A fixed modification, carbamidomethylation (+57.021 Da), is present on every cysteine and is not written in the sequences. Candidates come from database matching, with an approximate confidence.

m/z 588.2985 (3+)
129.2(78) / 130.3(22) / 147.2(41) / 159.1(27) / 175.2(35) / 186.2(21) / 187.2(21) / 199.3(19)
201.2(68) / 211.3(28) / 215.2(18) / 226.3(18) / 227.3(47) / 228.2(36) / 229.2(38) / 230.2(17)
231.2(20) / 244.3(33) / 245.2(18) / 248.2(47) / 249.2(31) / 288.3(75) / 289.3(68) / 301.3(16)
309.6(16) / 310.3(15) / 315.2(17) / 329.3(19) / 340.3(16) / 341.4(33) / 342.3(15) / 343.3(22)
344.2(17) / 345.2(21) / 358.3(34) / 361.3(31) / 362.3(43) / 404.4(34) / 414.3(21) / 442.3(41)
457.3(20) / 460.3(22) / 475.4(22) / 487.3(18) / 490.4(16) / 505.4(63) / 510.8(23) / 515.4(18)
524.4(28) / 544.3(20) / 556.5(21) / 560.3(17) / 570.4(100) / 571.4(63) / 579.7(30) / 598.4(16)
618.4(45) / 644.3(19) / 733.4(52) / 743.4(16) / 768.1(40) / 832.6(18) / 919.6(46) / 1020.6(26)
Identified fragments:
| m/z | ion |
|---|---|
| 147.2 | y1 |
| 404.4 | y3 |
| 505.4 | y4 |
| 618.4 | y5 |
| 733.4 | y6 |
| 919.6 | y8 |
| 460.3 | y8 2+ |
| 1020.6 | y9 |
| 510.8 | y9 2+ |
| 560.3 | y10 2+ |
| 768.1 | y14 2+ |
| 832.6 | y15 2+ |
| 229.2 | b2 |
| 414.3 | b4 |
| 644.3 | b6 |
| 743.4 | b7 |
| 129.2 | y1-H2O |
| 201.2 | a2 |
Ranking:
#1 VEGKDDVTGEDLTTRK, probability 0.99
PTMs: none
Chemical formula: C72H123N21O30
Bond coverage: 11 of 15
Order not fixed by the main ion series: G3-K4, G9-E10, T14-R15

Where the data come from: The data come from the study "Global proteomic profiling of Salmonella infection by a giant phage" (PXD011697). Biological source: Salmonella phage SPN3US. Sample details: material: cells; medium: M9CA medium with glucose. Protease used: trypsin. Data acquired on Orbitrap Fusion Lumos. Fragments were measured at unit resolution, so match them within 0.5 m/z.